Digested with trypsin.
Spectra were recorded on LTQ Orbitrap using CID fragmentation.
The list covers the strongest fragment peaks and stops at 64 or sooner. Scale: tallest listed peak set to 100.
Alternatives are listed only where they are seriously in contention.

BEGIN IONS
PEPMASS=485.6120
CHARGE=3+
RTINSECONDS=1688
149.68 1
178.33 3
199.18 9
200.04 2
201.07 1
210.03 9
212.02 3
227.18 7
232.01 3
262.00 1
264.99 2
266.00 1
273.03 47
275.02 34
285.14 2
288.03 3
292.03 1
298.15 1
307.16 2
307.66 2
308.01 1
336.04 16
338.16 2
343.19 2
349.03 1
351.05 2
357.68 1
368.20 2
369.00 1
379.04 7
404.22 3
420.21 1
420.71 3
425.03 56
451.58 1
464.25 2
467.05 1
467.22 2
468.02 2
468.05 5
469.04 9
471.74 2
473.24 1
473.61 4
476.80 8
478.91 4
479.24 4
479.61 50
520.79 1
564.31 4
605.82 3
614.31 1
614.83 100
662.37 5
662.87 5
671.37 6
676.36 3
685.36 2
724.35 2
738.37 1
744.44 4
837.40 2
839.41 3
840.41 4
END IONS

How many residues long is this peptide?
Residues: 13.

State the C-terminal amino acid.
Lysine (K)

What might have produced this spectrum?
- LLTSLLESNTHVK, almost certain

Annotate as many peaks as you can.
199.18 a2 | 227.18 b2 | 343.19 y6(2+) | 464.25 y8(2+) | 479.61 precursor-H2O(3+) | 520.79 y9(2+) | 564.31 y10(2+) | 605.82 y11-H2O(2+) | 614.83 y11(2+) | 662.37 y12-H2O(2+) | 662.87 y12-H2O(2+) 13C | 671.37 y12(2+) | 685.36 y6

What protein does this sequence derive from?
Acetyltransferase (QU38_05445, A0AA40JP86), residues 131 to 143; it is shared, with other genes numbering 11.

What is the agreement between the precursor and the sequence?
Compared with the calculated m/z (485.6120), the error amounts to +0.1 ppm.

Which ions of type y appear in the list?
y6, y8, y9, y10, y11 and y12.